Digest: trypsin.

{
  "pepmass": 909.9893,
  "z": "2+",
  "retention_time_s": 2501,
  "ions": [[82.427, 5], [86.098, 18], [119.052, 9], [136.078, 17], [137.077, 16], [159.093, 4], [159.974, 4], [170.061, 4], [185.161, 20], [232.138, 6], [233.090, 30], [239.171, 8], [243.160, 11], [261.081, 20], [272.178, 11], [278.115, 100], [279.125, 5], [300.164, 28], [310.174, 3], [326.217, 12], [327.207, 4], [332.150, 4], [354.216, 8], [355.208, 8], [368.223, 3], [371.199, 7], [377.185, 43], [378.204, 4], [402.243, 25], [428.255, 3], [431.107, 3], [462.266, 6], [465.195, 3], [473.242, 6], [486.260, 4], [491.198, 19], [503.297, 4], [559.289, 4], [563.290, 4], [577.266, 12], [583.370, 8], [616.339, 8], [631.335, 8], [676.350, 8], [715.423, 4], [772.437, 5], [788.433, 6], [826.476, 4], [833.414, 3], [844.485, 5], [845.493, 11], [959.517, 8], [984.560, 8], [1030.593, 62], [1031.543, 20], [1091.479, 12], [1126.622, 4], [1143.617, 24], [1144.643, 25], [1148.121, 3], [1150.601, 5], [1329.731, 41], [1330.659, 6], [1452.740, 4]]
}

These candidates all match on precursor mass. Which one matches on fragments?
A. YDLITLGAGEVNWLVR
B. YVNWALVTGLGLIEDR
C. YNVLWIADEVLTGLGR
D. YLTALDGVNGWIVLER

YNVLWIADEVLTGLGR, listed as C.

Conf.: high
Fragment matches: 232.138 -> y2+ | 402.243 -> y4+ | 503.297 -> y5+ | 715.423 -> y7+ | 844.485 -> y8+ | 959.517 -> y9+ | 1030.593 -> y10+ | 1143.617 -> y11+ | 1329.731 -> y12+ | 278.115 -> b2+ | 377.185 -> b3+ | 676.350 -> b5+ | 486.260 -> y5-NH3+ | 826.476 -> y8-H2O+ | 1126.622 -> y11-NH3+ | 261.081 -> b2-NH3+ | 473.242 -> b4-NH3+ | 327.207 -> int NVL | 86.098 -> immonium L/I | 136.078 -> immonium Y | 159.093 -> immonium W